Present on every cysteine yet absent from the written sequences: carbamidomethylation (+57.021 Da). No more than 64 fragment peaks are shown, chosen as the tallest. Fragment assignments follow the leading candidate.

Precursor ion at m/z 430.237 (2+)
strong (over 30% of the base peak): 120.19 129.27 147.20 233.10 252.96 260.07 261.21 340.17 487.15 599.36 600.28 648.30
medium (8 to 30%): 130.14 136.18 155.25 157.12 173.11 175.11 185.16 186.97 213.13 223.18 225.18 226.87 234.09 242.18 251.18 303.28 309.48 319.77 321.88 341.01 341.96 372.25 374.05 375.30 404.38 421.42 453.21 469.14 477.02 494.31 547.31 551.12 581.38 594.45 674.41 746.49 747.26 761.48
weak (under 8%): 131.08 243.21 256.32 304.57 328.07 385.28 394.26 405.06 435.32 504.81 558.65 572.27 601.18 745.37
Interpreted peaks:
147.20  y1 +K
260.07  y2 +L
375.30  y3 +D
599.36  y5 +SH
746.49  y6 +F
242.18  y2-H2O
494.31  y4-H2O
581.38  y5-H2O
233.10  a2
572.27  a5
421.42  parent-H2O²⁺
120.19  F immonium
Proposed peptide: LFSHDLK
Confidence: very high, 99%
Close rivals: none close
Chemical formula: C40H62N10O11 | Theoretical neutral mass: 858.4600 Da | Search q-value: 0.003 | Protein's organism: Methylorubrum extorquens

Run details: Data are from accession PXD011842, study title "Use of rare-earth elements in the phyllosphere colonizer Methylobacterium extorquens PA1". The sample comes from Methylorubrum extorquens PA1. Sample details: strain: PA1; material: bacterial cells. The digesting enzyme was trypsin. Instrument: Orbitrap Fusion; fragmentation: HCD. Expect fragment mass errors of up to 0.5 m/z.